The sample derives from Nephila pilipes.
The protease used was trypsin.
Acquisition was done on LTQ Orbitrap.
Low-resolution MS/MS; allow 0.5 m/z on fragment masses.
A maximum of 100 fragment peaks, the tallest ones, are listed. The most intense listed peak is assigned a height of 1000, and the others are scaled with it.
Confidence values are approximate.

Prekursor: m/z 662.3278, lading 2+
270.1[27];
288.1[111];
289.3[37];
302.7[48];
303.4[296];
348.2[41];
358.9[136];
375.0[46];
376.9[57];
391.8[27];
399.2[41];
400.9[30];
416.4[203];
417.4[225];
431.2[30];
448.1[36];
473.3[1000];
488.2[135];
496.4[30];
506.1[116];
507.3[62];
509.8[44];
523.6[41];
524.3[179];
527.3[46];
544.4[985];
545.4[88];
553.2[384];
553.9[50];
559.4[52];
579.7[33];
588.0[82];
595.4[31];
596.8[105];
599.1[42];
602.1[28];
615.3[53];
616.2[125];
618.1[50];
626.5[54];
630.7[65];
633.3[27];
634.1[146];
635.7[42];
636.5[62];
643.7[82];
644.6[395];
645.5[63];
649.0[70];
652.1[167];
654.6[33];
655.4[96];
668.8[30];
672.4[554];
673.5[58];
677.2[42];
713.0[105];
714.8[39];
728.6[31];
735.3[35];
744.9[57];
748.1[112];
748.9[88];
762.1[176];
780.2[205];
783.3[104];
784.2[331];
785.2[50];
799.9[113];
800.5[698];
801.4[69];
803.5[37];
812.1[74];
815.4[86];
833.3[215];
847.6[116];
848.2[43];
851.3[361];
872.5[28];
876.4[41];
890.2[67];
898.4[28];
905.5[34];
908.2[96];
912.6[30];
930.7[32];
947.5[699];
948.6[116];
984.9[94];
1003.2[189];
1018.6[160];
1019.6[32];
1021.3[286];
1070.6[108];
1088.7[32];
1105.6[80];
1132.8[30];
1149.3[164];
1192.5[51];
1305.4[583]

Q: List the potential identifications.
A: MSSAFQQAGIQR (very strong, 99%)

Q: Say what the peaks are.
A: 288.1 [b3-18], 303.4 [y2], 399.2 [y3-17], 416.4 [y3], 473.3 [y4], 506.1 [b5-18], 524.3 [b5], 527.3 [y5-17], 544.4 [y5], 545.4 [y5 isotope], 553.2 [y10(2+)], 588.0 [y11-18(2+)], 596.8 [y11(2+)], 652.1 [b6], 655.4 [y6-17], 672.4 [y6], 673.5 [y6 isotope], 780.2 [b7], 800.5 [y7], 801.4 [y7 isotope], 833.3 [b8-18], 851.3 [b8], 908.2 [b9], 947.5 [y8], 948.6 [y8 isotope], 1018.6 [y9], 1019.6 [y9 isotope], 1021.3 [b10], 1105.6 [y10], 1192.5 [y11]

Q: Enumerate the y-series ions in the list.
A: y2, y3, y4, y5, y6, y7, y8, y9, y10 and y11.